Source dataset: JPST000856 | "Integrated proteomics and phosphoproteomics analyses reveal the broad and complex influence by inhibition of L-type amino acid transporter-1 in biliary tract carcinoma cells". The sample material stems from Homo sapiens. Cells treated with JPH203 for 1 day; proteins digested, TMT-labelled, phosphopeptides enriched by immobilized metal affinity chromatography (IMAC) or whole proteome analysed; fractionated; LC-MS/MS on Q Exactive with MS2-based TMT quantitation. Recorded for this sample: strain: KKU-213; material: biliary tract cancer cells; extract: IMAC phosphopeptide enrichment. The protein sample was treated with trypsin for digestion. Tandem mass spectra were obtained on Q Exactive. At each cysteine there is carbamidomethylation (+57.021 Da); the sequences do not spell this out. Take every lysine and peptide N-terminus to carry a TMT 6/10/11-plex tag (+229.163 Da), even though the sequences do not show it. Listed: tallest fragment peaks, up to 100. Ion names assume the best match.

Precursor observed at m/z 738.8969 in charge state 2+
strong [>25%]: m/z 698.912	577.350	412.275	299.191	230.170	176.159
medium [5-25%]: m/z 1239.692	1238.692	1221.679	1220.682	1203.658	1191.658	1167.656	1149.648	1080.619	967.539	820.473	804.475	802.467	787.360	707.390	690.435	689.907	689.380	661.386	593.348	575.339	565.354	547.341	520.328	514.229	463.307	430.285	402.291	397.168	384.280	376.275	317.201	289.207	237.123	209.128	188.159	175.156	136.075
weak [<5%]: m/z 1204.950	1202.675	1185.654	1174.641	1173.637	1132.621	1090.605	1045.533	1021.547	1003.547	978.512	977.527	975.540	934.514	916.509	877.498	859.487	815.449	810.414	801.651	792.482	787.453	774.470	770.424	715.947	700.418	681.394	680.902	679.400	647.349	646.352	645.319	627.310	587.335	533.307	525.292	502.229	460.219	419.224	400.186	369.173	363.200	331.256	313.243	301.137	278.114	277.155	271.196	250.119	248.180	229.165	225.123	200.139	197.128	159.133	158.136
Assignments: 376.275 (y(1)), 463.307 (y(2)), 520.328 (y(3)), 577.350 (y(4)), 690.435 (y(5)), 804.475 (y(6)), 967.539 (y(7)), 1080.619 (y(8)), 397.168 (b(1)), 787.360 (b(4)), 787.453 (y(6)-NH3), 412.275 (b(2)-H3PO4), 575.339 (b(3)-H3PO4), 689.380 (b(4)-H3PO4), 802.467 (b(5)-H3PO4), 859.487 (b(6)-H3PO4), 916.509 (b(7)-H3PO4), 1003.547 (b(8)-H3PO4), 369.173 (a(1)), 645.319 (a(3)), 689.907 (parent-H3PO4 2+), 136.075 (imm Y), 230.170 (tag ion)
Peptide candidates:
1. S(+79.97)LYNLGGSK, probability 0.99
Mods: phosphorylation on S1 | Elemental formula: C57[13C]8H108N13[15N]2O21P | Calculated monoisotopic mass: 1475.7791 Da | Error: +0.1 ppm | Backbone bonds with an ion: 8 of 8 | Organism: Homo sapiens